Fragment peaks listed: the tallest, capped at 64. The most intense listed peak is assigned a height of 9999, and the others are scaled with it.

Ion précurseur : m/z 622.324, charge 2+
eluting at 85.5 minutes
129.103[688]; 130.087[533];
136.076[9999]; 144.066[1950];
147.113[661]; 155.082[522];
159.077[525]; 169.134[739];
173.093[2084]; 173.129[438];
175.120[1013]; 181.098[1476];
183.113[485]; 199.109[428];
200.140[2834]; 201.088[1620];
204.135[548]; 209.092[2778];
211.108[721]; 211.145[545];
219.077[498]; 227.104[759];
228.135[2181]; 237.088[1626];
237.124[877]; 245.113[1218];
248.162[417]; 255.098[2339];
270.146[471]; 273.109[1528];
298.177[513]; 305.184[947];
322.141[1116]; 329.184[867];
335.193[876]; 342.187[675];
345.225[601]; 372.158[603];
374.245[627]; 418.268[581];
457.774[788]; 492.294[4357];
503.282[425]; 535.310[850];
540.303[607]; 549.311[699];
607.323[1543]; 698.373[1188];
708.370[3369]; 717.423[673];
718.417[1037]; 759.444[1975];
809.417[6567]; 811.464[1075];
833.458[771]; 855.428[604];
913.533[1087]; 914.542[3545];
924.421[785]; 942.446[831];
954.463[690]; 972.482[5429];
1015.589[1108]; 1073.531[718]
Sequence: TGYYPLM(cam)LTK
Match confidence: 0.45
Observed mass: 1242.633 Da
Fragment assignments: 129.103 = y_1-H2O | 130.087 = y_1-NH3 | 136.076 = immonium Y | 147.113 = y_1 | 159.077 = b_2 | 248.162 = y_2 | 322.141 = b_3 | 549.311 = y_4 | 759.444 = y_6

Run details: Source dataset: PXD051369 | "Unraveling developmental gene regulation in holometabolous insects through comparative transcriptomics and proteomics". The material is from Bombyx mori. The sample: material: whole animal; time: pupa, day 3 post-pupation; stage: pupa. The sample was digested using trypsin. Fragmentation was carried out by HCD, with Orbitrap Exploris 480 as the instrument.